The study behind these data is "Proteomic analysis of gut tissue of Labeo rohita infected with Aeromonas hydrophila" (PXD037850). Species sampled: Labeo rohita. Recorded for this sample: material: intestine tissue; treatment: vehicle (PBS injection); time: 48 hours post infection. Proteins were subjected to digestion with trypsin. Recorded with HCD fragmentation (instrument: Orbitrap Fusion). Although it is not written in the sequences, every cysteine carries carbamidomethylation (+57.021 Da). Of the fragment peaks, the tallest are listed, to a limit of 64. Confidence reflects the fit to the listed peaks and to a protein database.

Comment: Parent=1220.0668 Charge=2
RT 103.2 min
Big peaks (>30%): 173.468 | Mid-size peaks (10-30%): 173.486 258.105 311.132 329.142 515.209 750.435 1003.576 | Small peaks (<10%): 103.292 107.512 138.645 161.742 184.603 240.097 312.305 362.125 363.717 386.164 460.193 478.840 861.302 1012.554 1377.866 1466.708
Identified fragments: 1003.576 y9+ | 515.209 b6+ | 750.435 y6+ | 311.132 b4-H2O+ | 329.142 b4+ | 258.105 b3+ | 386.164 b5+ | 240.097 b3-H2O+
Proposed peptide: [Acetyl]-AGSAGEWCLMESDPGVFTELIK (prob. 0.90)
Modifications: acetylation on the N-terminus | Mass error: +2.3 ppm | Intensity explained: 35% | Bonds covered: 6 of 21 | Order not shown by the fragments: A1-S3, W7-D13, P14-V16, F17-K22